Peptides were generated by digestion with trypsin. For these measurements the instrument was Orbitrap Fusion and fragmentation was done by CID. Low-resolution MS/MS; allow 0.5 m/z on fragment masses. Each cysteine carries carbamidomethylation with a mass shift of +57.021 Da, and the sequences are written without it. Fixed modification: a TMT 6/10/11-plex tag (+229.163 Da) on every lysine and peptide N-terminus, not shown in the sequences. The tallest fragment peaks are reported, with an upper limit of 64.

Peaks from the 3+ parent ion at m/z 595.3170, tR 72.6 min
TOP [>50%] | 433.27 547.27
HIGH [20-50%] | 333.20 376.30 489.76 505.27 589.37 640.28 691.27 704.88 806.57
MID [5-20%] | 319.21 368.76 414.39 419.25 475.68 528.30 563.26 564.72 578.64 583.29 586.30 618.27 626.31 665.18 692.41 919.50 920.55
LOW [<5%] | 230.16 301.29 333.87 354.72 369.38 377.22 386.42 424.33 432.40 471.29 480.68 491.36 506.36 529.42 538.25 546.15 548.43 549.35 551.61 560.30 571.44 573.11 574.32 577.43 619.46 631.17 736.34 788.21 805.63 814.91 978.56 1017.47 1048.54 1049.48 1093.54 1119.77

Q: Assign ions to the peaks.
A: {"376.30": "y1", "505.27": "y2", "691.27": "y3", "806.57": "y4", "919.50": "y5", "1048.54": "y6", "560.30": "y7^2+", "471.29": "b3", "528.30": "b4", "333.20": "b5^2+", "736.34": "b6", "368.76": "b6^2+", "433.27": "b7^2+", "978.56": "b8", "489.76": "b8^2+", "1093.54": "b9", "547.27": "b9^2+", "640.28": "b10^2+", "704.88": "b11^2+", "424.33": "b7-18^2+", "538.25": "b9-18^2+", "589.37": "precursor-18^3+", "377.22": "y1 13C", "506.36": "y2 13C", "529.42": "b4 13C", "692.41": "y3 13C", "920.55": "y5 13C", "1049.48": "y6 13C"}

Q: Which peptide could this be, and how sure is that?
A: GPSGHAEIDWEK
Estimated confidence: 99%
Not ruled out: n/a

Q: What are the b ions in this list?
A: b3, b4, b5, b6, b7, b8, b9, b10 and b11.

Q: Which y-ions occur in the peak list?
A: y1, y2, y3, y4, y5, y6 and y7.